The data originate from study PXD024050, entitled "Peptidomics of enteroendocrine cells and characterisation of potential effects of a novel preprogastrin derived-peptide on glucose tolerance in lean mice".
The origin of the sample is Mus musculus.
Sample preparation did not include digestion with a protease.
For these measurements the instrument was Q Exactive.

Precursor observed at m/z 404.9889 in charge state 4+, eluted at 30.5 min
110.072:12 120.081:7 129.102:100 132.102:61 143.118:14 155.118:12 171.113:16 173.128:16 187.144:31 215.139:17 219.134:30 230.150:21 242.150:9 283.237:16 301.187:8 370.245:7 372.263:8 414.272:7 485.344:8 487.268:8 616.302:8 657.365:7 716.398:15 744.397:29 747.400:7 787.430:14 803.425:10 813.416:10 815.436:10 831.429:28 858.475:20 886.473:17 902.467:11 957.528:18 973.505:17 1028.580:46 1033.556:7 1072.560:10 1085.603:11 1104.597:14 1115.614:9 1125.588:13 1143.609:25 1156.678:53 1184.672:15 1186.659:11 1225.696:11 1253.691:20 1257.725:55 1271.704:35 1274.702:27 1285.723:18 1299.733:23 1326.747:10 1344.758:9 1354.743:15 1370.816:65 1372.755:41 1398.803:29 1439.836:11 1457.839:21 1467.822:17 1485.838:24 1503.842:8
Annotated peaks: 132.10 is y1 +L, 219.13 is y2 +S, 747.40 is y7, 1033.56 is y10 +ASK, 1104.60 is y11 +A, 1274.70 is y13 +AV, 1503.84 is y15 +TK, 215.14 is b2 +IT, 414.27 is b4 +KA, 1299.73 is b13, 1398.80 is b14 +V, 1485.84 is b15 +S, 858.48 is y8-NH3, 1225.70 is b12-NH3, 1467.82 is b15-H2O, 187.14 is a2, 1370.82 is a14, 1457.84 is a15, 242.15 is int. AVA, 301.19 is int. TKA, 370.25 is int. KAVA
Candidate: ITKAVAASKERSGVSL
ID confidence: 99%
Mods: none
Matched intensity: 34%
Cleavages seen: 10 of 15
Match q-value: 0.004
Precursor neutral mass: 1615.926 Da
Order not fixed by the main ion series: A7-K9, E10-G13